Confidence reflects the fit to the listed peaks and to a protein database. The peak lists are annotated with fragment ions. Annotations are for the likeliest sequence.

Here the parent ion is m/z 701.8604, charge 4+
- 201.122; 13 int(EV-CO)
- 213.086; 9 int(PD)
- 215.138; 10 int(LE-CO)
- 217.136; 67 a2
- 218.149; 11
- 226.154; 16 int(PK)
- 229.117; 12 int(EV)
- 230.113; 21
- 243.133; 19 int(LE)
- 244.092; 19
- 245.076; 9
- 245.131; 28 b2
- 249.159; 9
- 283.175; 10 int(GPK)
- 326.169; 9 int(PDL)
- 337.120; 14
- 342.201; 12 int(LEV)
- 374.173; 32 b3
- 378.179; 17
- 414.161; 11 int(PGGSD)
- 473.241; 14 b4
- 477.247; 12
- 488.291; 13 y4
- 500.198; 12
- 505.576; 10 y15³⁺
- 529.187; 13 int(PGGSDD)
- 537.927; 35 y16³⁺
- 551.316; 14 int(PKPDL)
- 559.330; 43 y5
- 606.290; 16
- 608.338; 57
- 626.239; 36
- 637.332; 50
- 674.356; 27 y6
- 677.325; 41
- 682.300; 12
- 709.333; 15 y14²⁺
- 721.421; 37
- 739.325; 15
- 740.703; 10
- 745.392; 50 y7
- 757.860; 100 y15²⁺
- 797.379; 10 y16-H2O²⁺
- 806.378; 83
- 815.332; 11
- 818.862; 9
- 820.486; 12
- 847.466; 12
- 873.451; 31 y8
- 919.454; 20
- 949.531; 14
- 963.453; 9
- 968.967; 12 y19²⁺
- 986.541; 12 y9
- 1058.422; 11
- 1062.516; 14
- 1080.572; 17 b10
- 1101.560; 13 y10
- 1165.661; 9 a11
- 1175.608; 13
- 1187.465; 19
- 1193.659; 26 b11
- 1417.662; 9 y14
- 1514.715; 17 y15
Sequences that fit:
- MLEVLGPKPDLPPGGSDDLQADAANRK [secure, 99%]
PTMs: none
Elemental formula: C120H198N34O41S
Error: -1.8 ppm
Share of listed intensity explained: 54%
Cleavages seen: 15 of 26
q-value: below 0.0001
Residues whose order the peaks leave open: M1-L2, L5-K8, P9-D10, G14-D17, A24-K27
Apparently also in the isolation window: SPDEASIDQDELEAEVC[Carbamidomethyl]AK (3+), giving 218.15 (y2) | 378.18 (y3) | 477.25 (y4) | 500.20 (b5) | 606.29 (y5) | 677.33 (y6) | 919.45 (y8) | 1058.42 (b10) | 1187.47 (b11)

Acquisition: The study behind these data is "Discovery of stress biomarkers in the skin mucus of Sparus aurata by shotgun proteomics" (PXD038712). Species of origin: Sparus aurata. Recorded for this sample: material: skin mucus; treatment: hypoxia. Digested with trypsin. Mass spectrometer used: Q Exactive.